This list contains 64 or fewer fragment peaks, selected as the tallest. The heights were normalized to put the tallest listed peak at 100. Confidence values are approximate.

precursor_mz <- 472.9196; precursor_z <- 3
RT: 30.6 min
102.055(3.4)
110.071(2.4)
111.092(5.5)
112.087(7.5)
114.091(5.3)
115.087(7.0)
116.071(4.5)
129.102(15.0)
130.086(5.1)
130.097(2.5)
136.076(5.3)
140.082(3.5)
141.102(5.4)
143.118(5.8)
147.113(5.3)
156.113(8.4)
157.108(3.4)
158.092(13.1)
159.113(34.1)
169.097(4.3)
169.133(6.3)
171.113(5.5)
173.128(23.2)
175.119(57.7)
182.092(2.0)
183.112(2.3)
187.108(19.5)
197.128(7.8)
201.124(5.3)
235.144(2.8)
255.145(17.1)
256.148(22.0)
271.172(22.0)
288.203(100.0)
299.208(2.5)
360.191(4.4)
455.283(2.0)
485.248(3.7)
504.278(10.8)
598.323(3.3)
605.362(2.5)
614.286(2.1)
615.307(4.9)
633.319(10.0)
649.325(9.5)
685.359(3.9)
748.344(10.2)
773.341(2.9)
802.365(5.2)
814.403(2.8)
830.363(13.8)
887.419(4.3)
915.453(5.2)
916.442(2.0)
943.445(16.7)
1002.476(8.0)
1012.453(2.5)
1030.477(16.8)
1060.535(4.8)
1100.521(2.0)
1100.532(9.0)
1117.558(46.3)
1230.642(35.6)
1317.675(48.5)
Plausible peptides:
1. VSLGGVRDESEIR (99%)
Theoretical neutral mass: 1415.7369 Da | Matched intensity: 64% | Backbone bonds with an ion: 9 of 12 | From protein: Lon protease (lon, A0A0B6ALU0) | Position in protein: 378-390
Assigned peaks:
- 175.119: y1
- 288.203: y2
- 504.278: y4
- 633.319: y5
- 748.344: y6
- 1060.535: y9
- 1117.558: y10
- 1230.642: y11
- 1317.675: y12
- 187.108: b2
- 157.108: y1-H2O
- 158.092: y1-NH3
- 615.307: y5-H2O
- 887.419: y7-NH3
- 1100.532: y10-NH3
- 169.097: b2-H2O
- 159.113: a2
- 143.118: LG-CO internal
- 171.113: LG internal
- 173.128: SL-CO internal
- 183.112: SL-H2O internal
- 201.124: SL internal
- 102.055: imm. E
- 112.087: imm. R-NH3

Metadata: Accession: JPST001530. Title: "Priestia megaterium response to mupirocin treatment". Sample organism: Priestia megaterium NBRC 15308 = ATCC 14581. Sample details: strain: NBRC 15308 (ATCC 14581). Peptides were produced with trypsin as the protease. For these measurements the instrument was Q Exactive.